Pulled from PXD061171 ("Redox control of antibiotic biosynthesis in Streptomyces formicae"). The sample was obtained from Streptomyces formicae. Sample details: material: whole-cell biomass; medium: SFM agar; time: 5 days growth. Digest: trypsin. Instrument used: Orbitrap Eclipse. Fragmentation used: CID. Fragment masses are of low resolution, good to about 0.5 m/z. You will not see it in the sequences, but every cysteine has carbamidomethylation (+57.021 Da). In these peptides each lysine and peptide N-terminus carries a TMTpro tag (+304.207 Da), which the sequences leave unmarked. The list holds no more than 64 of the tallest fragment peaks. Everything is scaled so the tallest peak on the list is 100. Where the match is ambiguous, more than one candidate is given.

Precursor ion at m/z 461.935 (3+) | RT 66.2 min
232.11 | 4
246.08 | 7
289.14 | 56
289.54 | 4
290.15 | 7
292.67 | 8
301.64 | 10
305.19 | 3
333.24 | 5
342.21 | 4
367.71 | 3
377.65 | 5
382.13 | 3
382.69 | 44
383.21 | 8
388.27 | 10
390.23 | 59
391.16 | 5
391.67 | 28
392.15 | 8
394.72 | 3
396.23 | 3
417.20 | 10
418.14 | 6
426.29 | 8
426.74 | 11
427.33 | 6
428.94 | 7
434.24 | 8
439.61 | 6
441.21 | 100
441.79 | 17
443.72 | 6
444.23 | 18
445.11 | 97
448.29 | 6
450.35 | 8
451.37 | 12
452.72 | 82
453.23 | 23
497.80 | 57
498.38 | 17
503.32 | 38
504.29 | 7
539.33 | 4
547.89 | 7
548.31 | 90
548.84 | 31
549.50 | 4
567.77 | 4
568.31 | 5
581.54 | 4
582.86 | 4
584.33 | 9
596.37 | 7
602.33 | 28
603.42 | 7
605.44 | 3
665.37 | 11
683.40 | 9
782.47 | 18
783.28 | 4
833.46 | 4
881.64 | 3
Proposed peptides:
#1 GYASVVLTGGR [99%]
Modified residues: only the fixed ones; Chemical formula: C55[13C]7H103N15[15N]2O18; Backbone bonds with an ion: 8 of 10; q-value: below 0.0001; Source protein: 6-phosphogluconolactonase (pgl, A0A291Q556); Organism: Streptomyces formicae; Residues whose order the peaks leave open: G1-A3
Fragment ions: y2 at 232.11 | y3 at 289.14 | y4 at 390.23 | y5 at 503.32 | y6 at 602.33 | y6++ at 301.64 | y8++ at 394.72 | b3 at 596.37 | b4 at 683.40 | b5 at 782.47 | b5++ at 391.67 | b6 at 881.64 | b6++ at 441.21 | b7++ at 497.80 | b8++ at 548.31 | b10++ at 605.44 | y6-H2O at 584.33 | y6-H2O++ at 292.67 | b4-H2O at 665.37 | b5-H2O++ at 382.69 | y4 M+1 at 391.16 | y5 M+1 at 504.29 | y6 M+1 at 603.42 | b5 M+1 at 783.28